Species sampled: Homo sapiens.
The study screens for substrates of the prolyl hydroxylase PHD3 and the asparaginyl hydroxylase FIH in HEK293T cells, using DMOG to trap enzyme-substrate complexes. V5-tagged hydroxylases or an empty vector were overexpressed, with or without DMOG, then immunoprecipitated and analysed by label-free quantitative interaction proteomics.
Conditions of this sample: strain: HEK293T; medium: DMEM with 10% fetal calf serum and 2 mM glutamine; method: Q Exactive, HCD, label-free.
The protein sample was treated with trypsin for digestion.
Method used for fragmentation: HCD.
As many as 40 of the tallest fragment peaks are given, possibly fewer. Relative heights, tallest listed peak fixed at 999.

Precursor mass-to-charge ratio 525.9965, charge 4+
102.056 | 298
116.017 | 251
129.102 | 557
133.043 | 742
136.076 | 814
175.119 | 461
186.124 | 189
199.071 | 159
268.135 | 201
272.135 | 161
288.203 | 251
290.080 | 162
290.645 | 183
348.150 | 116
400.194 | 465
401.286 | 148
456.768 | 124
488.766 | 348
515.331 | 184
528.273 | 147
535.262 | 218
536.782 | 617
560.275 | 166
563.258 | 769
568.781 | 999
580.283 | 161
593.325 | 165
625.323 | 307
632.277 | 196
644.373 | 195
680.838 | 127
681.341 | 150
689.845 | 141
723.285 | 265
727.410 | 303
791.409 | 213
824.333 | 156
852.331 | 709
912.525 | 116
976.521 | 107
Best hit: DRQYC[Carbamidomethyl]ELC[Carbamidomethyl]GKM[Oxidation]ENLLR (0.99)
Mods: carbamidomethylation on C5, carbamidomethylation on C8 and oxidation on M11; Monoisotopic mass: 2099.9551 Da; Precursor mass error: +0.9 ppm; Explained intensity: 82%; Source protein: Egl nine homolog 1 (EGLN1, Q9GZT9); Location: 17-32; Precursor neutral mass: 2099.957 Da
What each peak is:
- y9^2, 568.781
- imm. Y, 136.076
- b4, 563.258
- imm. C(cam), 133.043
- b6, 852.331
- y9-CH4SO^2, 536.782
- b3, 400.194
- y1, 175.119
- y8^2, 488.766
- y10^2, 625.323
- y6-CH4SO, 727.410
- imm. E, 102.056
- b5, 723.285
- y2, 288.203
- a4, 535.262
- y6, 791.409
- y5, 644.373
- internal-GK, 186.124
- y4, 515.331
- y10-CH4SO^2, 593.325
- internal-C[Carbamidomethyl]E, 290.080
- b2, 272.135
- a6, 824.333
- y11-H2O^2 isotope, 681.341
- y3, 401.286
- y11^2, 689.845
- y11-H2O^2, 680.838
- y8-CH4SO^2, 456.768
- y8-CH4SO, 912.525
- y8, 976.521